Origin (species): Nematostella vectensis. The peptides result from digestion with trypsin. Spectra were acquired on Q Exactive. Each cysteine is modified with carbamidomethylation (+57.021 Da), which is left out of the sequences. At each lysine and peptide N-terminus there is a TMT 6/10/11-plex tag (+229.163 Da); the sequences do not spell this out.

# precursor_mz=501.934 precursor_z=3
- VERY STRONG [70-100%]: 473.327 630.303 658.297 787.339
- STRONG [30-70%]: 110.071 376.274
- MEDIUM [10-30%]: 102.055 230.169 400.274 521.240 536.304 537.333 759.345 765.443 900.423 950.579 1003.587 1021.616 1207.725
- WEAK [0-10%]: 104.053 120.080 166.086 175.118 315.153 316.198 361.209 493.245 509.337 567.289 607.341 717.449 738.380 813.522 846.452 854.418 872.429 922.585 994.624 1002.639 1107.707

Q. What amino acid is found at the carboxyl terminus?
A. That is lysine (K).

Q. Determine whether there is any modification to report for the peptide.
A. No, none.

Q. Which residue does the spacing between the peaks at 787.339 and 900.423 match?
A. They sit 113.084 apart, and that matches leucine or isoleucine (L/I) (residue mass 113.084).

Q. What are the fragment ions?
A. y1+ +K 376.274; y2+ +P 473.327; y4+ +LM 717.449; b1+ +M 361.209; b2+ +C 521.240; b3+ +H 658.297; b4+ +E 787.339; b5+ +L 900.423; a2+ 493.245; a3+ 630.303; a4+ 759.345; a5+ 872.429; imm. E 102.055; imm. M 104.053; imm. H 110.071; whole tag 230.169

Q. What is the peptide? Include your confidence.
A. MCHELMPK
How sure: 99%

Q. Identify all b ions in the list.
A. b1, b2, b3, b4 and b5.